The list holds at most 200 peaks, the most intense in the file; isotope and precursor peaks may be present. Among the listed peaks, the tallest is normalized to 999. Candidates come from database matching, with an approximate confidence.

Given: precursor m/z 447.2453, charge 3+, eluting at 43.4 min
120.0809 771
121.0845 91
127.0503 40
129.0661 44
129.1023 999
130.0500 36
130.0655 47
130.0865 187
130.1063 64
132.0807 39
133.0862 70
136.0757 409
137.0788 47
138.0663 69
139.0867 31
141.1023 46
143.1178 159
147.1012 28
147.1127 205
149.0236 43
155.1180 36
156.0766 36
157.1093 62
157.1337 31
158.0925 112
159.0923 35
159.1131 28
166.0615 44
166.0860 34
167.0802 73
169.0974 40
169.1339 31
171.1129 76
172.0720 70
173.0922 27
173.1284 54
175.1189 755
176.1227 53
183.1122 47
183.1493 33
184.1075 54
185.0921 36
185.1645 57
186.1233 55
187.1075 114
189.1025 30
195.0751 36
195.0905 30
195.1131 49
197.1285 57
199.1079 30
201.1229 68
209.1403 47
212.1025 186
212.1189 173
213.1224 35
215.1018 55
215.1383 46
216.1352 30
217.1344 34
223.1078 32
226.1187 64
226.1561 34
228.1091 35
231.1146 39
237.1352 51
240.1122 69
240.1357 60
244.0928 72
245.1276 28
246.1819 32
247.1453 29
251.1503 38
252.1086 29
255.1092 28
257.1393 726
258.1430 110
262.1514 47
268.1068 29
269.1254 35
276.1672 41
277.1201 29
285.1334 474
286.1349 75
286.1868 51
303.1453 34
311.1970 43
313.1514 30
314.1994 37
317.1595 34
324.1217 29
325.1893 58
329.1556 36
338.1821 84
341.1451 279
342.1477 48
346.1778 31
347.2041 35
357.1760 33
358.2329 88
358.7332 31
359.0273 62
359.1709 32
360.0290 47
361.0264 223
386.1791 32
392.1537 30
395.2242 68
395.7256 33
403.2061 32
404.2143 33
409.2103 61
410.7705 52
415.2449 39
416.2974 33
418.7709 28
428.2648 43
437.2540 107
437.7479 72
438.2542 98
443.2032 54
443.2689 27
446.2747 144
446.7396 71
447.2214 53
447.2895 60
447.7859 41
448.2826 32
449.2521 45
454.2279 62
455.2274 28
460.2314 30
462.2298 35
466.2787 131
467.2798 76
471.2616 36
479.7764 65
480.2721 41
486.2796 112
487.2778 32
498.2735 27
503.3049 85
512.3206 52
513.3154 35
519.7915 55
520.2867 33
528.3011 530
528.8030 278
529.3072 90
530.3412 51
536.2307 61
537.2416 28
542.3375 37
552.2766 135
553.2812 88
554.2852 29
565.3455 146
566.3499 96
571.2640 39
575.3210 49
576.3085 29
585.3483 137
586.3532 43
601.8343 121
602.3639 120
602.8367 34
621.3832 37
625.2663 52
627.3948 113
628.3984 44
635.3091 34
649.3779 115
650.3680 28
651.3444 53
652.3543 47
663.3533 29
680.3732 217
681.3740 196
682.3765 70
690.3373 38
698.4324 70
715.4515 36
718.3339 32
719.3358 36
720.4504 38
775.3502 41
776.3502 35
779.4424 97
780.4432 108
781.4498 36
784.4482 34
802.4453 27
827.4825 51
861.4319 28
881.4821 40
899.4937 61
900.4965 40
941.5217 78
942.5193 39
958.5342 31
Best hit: HFPNEIVATRR
Posterior probability: 0.99
Other possibilities: none
PTMs: none; Elemental formula: C59H94N20O16; Calculated mass: 1338.7157 Da; Precursor error: -1.2 ppm; Cleavages seen: 7 of 10; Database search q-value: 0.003; Precursor neutral mass: 1338.714 Da; Peptide ends: one end was not made by the enzyme
Peak labels:
ion	m/z
imm(F)	120.0809
imm(F) isotope	121.0845
y1-H2O	157.1093
y1-NH3	158.0925
y1	175.1189
y1 isotope	176.1227
a2	257.1393
a2 isotope	258.1430
b2	285.1334
b2 isotope	286.1349
internal PNE	341.1451
internal PNE isotope	342.1477
internal NEI	357.1760
y6++	358.2329
y6++ isotope	358.7332
internal FPN	359.1709
y3-NH3	415.2449
internal VATR	428.2648
internal PNEI	454.2279
internal PNEI isotope	455.2274
y8-NH3++	471.2616
y8++	479.7764
y4-NH3	486.2796
y4	503.3049
y9-NH3++	519.7915
y9++	528.3011
y9++ isotope	528.8030
y9++ 2nd isotope	529.3072
y5-NH3	585.3483
y5-NH3 isotope	586.3532
y10++	601.8343
y5	602.3639
b5	625.2663
y6-NH3	698.4324
y6	715.4515
y7-NH3	827.4825
y8-NH3	941.5217
y8-NH3 isotope	942.5193
y8	958.5342

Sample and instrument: Enzymatic digestion was performed using trypsin. Fragmentation was carried out by HCD, with Q Exactive as the instrument.